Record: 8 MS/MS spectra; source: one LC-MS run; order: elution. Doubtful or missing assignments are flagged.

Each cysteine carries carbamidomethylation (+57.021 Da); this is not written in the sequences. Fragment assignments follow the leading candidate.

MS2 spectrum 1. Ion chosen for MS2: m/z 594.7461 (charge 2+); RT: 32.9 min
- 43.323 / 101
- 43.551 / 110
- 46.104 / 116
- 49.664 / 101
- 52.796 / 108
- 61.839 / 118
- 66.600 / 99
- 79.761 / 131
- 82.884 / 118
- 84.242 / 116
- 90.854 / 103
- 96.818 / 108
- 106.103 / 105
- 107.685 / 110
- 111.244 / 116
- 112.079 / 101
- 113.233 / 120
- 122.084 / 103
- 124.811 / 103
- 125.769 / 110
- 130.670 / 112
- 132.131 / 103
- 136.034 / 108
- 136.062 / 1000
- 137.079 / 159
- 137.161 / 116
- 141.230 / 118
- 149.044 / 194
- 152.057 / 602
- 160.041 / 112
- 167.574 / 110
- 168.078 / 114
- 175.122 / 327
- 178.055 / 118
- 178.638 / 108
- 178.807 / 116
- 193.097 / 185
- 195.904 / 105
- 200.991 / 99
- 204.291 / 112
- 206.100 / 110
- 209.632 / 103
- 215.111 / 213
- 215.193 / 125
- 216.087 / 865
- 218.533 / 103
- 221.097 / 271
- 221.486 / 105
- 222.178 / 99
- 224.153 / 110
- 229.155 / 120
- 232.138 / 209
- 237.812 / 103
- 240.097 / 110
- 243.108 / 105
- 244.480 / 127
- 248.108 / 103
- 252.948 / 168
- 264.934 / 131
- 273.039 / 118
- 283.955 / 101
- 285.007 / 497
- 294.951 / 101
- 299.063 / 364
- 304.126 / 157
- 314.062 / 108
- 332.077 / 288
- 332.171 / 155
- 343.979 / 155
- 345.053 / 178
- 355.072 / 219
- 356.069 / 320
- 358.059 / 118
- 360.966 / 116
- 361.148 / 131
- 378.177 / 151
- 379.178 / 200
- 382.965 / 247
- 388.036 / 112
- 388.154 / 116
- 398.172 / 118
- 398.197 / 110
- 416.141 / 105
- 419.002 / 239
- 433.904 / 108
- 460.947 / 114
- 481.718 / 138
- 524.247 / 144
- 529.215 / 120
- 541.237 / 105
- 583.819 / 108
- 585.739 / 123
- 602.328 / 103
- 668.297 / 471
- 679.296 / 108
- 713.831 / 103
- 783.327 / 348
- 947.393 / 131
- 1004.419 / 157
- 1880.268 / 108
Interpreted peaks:
mz,ion
175.122,y1 +R
232.138,y2 +G
524.247,y4 +YE
668.297,y6 +SG
783.327,y7 +D
243.108,b4
215.111,y2-NH3
529.215,y10-NH3 2+
168.078,b3-H2O
388.154,b5-H2O
585.739,prec-H2O 2+
What it could be:
#1 GGAGYDSGYEGR, 90%
Modifications: none
Theoretical neutral mass: 1187.4843 Da
Error: -5.6 ppm
Backbone bonds with an ion: 6 of 11
Protein's organism: Chlamydomonas reinhardtii
Order not fixed by the main ion series: G1-G4, S7-G8, Y9-E10

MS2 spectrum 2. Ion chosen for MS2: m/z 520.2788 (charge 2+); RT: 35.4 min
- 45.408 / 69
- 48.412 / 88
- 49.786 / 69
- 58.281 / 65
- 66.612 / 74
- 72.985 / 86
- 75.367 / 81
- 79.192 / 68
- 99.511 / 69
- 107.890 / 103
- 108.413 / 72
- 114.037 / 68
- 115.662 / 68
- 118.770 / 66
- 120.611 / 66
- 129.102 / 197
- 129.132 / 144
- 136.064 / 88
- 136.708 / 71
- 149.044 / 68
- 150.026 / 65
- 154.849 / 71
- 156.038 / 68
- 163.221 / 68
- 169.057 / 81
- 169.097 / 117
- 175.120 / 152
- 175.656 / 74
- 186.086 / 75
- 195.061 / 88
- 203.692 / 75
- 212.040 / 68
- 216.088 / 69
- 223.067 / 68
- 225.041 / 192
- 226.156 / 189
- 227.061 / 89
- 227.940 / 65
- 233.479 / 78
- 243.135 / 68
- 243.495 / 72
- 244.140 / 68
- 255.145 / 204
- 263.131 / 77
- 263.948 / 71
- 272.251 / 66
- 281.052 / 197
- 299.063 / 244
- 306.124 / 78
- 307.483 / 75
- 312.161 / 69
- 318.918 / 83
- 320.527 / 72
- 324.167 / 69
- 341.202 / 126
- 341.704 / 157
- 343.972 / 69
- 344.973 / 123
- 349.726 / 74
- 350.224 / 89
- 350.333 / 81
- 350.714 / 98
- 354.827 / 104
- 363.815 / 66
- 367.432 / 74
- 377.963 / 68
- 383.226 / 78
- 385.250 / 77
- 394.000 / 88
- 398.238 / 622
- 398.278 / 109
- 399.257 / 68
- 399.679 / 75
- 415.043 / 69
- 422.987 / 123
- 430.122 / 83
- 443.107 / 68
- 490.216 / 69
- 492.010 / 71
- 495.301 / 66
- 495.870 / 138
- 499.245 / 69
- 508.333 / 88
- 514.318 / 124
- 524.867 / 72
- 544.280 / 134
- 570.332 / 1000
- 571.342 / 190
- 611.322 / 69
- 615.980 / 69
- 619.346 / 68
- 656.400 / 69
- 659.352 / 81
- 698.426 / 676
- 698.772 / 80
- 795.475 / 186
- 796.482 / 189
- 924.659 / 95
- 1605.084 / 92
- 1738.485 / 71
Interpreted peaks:
mz,ion
175.120,y1 +R
385.250,y3 +LP
570.332,y5 +GQ
698.426,y6 +K
349.726,y6 2+
795.475,y7 +P
398.238,y7 2+
255.145,y2-NH3
495.301,y4-H2O
341.202,y6-NH3 2+
227.061,b2-H2O
796.482,y7 isotope
What it could be:
#1 [Acetyl]-SDPKGQLPR, 75%

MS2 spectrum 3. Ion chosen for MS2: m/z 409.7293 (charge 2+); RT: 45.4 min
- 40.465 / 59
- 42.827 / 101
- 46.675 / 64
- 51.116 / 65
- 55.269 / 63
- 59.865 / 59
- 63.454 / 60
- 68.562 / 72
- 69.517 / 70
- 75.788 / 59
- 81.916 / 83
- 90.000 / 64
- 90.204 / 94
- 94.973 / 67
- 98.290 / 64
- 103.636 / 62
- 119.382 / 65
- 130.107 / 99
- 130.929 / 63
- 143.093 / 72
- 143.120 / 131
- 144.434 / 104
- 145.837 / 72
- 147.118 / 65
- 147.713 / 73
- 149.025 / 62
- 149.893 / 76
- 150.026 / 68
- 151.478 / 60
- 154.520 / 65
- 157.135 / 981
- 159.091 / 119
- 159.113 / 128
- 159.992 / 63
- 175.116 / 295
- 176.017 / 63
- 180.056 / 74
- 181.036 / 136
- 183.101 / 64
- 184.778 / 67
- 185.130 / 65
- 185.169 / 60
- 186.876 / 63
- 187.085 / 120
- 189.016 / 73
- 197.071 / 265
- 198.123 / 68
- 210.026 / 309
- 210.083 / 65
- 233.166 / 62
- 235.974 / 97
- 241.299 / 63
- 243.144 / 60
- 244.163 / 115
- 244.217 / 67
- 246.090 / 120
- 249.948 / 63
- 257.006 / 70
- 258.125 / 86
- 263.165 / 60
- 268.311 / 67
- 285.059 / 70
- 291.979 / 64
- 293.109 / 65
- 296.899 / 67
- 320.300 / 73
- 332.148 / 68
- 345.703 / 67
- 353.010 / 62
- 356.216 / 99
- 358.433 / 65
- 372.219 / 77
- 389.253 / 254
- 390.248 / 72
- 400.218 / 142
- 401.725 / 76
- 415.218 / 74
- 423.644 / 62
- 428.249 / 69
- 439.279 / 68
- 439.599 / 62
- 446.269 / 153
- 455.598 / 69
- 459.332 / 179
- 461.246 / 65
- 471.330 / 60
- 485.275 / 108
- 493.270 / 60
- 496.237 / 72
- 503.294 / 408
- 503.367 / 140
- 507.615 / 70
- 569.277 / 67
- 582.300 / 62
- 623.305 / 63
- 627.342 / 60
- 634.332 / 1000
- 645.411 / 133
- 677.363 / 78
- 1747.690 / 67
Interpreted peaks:
mz,ion
175.116,y1 +R
389.253,y3 +LT
503.294,y4 +N
634.332,y5 +M
185.130,b2 +AI
372.219,y3-NH3
485.275,y4-H2O
243.144,y4-H2O 2+
157.135,a2
What it could be:
#1 AIMNLTR, 40%

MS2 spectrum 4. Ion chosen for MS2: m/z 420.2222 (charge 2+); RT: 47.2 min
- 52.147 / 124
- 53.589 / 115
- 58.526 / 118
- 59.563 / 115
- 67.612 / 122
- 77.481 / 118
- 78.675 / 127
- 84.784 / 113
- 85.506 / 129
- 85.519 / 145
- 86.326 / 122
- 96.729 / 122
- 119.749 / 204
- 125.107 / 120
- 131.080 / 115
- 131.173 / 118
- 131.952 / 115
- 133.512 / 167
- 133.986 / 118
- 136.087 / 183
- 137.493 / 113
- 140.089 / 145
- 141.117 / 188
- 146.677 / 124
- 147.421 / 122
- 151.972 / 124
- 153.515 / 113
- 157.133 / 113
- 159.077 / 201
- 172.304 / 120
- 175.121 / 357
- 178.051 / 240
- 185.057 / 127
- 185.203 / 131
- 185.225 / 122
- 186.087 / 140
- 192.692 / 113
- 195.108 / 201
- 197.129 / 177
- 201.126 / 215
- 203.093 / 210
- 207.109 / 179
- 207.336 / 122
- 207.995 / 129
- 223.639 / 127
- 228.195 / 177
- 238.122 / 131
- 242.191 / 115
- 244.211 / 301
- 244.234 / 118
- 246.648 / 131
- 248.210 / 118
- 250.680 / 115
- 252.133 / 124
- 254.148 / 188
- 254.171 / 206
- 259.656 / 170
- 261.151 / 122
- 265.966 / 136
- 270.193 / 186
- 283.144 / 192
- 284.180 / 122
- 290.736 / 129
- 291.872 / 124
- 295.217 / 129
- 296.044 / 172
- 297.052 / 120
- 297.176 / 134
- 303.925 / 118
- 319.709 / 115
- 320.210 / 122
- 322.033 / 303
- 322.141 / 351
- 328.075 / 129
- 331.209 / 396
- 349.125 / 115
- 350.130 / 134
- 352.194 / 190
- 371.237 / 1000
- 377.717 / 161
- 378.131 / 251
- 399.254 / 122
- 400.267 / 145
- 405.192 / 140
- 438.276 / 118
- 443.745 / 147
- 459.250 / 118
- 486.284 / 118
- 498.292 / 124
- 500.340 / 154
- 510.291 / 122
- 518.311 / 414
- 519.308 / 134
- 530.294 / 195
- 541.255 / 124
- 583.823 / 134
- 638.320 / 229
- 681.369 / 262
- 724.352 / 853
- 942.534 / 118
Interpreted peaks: none
What it could be: no peptide assigned

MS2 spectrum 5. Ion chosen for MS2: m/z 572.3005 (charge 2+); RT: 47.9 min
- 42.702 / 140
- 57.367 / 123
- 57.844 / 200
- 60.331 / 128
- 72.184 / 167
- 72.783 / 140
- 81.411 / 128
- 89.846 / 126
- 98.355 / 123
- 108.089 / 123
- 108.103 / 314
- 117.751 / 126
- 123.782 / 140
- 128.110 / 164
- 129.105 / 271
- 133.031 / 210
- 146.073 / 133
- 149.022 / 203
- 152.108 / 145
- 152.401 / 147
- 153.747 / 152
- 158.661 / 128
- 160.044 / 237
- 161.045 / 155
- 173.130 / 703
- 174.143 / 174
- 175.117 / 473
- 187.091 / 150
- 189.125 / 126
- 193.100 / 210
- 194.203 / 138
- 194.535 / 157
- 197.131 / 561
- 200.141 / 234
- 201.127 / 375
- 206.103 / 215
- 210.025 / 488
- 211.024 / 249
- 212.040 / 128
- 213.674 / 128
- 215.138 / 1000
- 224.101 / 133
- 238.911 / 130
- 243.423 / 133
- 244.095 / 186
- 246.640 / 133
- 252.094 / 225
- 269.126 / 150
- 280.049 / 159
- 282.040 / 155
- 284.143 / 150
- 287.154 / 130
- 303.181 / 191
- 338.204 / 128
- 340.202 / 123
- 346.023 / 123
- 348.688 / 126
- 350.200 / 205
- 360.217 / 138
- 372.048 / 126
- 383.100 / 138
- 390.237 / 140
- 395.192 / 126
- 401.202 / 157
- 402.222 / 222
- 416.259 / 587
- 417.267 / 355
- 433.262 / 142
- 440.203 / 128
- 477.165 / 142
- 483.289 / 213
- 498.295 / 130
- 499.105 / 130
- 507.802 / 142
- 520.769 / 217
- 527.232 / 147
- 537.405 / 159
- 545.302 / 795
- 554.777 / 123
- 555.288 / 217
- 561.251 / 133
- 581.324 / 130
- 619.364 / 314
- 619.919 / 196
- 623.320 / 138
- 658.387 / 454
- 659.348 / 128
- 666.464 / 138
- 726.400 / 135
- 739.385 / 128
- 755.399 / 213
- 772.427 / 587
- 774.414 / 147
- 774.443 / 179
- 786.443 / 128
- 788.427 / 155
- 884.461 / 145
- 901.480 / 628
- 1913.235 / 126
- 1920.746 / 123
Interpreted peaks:
mz,ion
175.117,y1 +R
303.181,y2 +Q
416.259,y3 +L
545.302,y4 +E
658.387,y5 +L
772.427,y6 +N
901.480,y7 +E
755.399,y6-NH3
884.461,y7-NH3
215.138,a2
What it could be:
#1 ELENLELQR, 98%
Modifications: none
Theoretical neutral mass: 1142.5932 Da
Error: -5.9 ppm
Backbone bonds with an ion: 7 of 8
Protein's organism: Chlamydomonas reinhardtii
Order not fixed by the main ion series: E1-L2

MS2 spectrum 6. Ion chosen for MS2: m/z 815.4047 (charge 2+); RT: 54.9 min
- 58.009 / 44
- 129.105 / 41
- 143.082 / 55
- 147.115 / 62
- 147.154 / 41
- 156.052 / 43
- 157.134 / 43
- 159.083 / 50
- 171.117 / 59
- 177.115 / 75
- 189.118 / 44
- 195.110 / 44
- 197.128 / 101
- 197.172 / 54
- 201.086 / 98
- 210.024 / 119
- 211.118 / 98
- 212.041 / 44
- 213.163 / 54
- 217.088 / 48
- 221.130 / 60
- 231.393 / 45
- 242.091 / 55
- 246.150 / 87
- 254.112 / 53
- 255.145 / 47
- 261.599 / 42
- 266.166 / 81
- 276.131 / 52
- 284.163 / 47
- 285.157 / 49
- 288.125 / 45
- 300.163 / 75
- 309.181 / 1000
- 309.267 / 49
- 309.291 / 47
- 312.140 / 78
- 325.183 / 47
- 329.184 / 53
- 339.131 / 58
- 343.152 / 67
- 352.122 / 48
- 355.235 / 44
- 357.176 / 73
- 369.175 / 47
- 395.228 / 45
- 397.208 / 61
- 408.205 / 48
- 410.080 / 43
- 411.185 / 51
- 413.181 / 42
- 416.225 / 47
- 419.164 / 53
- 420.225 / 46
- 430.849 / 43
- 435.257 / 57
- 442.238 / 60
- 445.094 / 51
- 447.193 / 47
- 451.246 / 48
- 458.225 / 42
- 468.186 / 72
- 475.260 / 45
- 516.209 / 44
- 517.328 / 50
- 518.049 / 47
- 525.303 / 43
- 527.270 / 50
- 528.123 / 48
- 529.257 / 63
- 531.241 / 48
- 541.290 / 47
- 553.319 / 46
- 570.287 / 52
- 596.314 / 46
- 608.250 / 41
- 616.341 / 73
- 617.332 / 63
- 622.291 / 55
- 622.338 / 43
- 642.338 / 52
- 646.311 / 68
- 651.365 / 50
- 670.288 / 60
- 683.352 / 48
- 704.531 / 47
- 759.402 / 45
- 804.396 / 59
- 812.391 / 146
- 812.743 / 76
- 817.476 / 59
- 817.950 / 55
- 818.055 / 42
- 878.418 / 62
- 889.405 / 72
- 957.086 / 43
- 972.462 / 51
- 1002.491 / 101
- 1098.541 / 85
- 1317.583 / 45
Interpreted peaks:
mz,ion
646.311,y6
889.405,y8 +NE
1002.491,y9 +L
329.184,b4
458.225,b5 +E
529.257,b6 +A
300.163,y3-NH3
What it could be:
#1 VAASEAVLNEAEEAAR, 75%

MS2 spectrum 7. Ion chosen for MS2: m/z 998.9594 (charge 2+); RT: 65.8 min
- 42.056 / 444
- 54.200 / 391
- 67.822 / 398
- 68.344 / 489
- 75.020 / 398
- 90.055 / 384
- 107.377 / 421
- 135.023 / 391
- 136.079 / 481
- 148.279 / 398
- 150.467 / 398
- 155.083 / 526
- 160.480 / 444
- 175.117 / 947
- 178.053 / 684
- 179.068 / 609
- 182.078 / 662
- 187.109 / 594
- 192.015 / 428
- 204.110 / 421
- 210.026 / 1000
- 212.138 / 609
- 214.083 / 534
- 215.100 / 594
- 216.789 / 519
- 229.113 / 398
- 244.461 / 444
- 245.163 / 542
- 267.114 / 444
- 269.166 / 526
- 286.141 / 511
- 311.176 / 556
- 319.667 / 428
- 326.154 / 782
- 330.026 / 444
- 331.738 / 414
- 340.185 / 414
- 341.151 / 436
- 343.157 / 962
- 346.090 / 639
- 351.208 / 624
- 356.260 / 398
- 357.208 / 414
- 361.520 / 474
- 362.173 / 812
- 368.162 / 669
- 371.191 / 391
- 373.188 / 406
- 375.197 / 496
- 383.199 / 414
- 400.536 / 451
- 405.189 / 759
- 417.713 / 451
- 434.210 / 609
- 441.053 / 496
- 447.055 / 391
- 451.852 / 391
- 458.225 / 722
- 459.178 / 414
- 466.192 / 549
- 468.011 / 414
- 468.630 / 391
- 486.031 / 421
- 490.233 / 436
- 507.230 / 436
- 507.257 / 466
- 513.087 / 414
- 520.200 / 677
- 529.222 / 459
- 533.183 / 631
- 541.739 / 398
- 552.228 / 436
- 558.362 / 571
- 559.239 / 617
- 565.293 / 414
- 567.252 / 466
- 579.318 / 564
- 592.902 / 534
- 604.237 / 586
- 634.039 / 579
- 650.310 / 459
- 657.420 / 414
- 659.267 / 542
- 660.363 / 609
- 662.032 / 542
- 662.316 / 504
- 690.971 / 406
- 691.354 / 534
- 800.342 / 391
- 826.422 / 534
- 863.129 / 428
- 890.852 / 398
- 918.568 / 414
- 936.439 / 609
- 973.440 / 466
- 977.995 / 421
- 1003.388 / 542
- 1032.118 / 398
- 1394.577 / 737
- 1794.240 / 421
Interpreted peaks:
mz,ion
351.208,y3 +FGK
579.318,y5 +VE
936.439,y8 +NDQ
215.100,b2 +DV
362.173,b3 +F
490.233,b5 +AG
187.109,a2
What it could be:
#1 DVFAGIDDDINDQVEFGK, 40%

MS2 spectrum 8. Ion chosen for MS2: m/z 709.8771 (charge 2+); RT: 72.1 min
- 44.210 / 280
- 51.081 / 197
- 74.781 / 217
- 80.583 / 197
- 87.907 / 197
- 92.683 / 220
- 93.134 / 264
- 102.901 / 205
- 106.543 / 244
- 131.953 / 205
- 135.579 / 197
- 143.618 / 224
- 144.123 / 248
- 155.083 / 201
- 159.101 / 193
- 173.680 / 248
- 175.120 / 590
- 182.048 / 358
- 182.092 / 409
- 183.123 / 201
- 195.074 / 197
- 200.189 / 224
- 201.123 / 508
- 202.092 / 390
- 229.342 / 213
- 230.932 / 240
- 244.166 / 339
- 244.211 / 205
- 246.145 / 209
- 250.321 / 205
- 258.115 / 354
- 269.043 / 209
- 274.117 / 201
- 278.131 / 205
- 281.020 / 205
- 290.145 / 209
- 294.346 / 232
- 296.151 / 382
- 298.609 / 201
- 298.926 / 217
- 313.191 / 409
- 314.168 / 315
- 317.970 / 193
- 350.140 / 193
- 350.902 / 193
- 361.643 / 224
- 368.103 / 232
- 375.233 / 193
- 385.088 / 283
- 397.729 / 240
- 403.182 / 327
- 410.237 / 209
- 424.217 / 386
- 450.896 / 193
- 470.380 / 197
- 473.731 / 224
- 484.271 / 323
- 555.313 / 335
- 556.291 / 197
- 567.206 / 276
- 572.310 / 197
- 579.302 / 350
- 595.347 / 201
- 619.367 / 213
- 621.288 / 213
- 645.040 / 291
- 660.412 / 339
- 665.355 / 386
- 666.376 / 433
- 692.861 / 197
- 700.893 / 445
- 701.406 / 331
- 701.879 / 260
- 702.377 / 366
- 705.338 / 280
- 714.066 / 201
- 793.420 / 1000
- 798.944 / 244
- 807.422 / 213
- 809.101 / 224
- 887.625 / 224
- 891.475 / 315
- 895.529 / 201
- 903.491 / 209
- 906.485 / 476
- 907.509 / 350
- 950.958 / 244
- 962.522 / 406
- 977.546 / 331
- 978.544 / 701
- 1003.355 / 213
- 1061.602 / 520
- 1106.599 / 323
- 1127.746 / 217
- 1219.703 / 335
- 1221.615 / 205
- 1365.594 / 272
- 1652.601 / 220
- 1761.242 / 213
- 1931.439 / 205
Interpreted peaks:
mz,ion
175.120,y1 +R
665.355,y5
793.420,y6 +Q
977.546,y8 +AL
1106.599,y9 +E
313.191,b3 +QAL
182.092,b2-H2O
424.217,b4-H2O
978.544,b9-H2O
700.893,prec-H2O 2+
What it could be:
#1 QALEALQELFTR, 35%

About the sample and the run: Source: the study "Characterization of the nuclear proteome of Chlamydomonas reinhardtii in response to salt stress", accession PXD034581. This one is from Chlamydomonas reinhardtii. The study examines how the green alga Chlamydomonas reinhardtii adapts to moderate salt stress, which raises neutral lipid content without slowing growth. Exponential-phase cultures were given 0.1 M NaCl or plain TAP medium for 24 hours, and the nuclear proteome was compared in three biological replicates per condition. Nuclei isolated and nuclear proteins extracted (CelLytic PN kit); DTT reduction, iodoacetamide alkylation, trypsin digestion, C18 STAGE-tip desalting; nanoLC (Acquity, BEH130 C18, 85 min gradient) with CaptiveSpray on a Q-TOF maXis 3G, LC-MS/MS. The sample: strain: CC-503 cw92 mt+; material: cells; extract: nuclear proteins; medium: TAP medium; time: 24 h. Protease for the digest: trypsin. Acquisition instrument: maXis.